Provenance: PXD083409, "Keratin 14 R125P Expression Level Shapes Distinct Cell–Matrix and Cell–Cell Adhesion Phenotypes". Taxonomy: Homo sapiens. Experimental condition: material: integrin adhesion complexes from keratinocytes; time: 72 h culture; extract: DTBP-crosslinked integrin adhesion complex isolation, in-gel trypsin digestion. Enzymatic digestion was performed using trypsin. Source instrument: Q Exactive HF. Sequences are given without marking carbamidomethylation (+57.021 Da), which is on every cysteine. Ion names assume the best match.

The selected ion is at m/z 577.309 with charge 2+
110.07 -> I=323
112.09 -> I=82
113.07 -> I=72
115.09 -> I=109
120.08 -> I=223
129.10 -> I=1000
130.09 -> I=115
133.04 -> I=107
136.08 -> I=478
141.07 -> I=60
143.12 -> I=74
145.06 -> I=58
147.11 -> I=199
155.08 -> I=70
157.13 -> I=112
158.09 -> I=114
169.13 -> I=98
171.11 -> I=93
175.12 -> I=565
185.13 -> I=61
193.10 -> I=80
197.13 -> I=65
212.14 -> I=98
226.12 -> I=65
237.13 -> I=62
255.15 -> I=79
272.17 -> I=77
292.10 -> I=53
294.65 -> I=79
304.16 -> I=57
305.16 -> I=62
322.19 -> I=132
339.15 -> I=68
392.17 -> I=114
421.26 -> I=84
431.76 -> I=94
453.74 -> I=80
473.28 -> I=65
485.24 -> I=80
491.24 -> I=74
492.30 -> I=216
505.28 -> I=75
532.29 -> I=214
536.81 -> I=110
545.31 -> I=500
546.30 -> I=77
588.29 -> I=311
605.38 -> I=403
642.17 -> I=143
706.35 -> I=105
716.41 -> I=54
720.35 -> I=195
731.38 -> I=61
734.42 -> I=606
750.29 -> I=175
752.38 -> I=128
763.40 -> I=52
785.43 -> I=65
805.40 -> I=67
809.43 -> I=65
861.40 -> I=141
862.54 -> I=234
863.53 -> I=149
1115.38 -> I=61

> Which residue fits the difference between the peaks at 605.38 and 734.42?
Observed difference: 129.04. Matching residue: glutamate (E). Residue mass: 129.04.

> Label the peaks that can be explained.
y1 175.12
y2 322.19
y3 421.26
y4 492.30
y5 605.38
y6 734.42
y7 2+ 431.76
y8 2+ 505.28
b2 145.06
b3 292.10
y1-NH3 158.09
y2-NH3 305.16
y8-CH4SO 2+ 473.28
b5-CH4SO 485.24
p-CH4SO 2+ 545.31
imm(R-NH3) 112.09
imm(F) 120.08

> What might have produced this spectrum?
SGM(+15.99)KELAVFR
Reliability: firm

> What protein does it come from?
Insulin-like growth factor-binding protein 2 (IGFBP2, P18065), residues 183 to 192.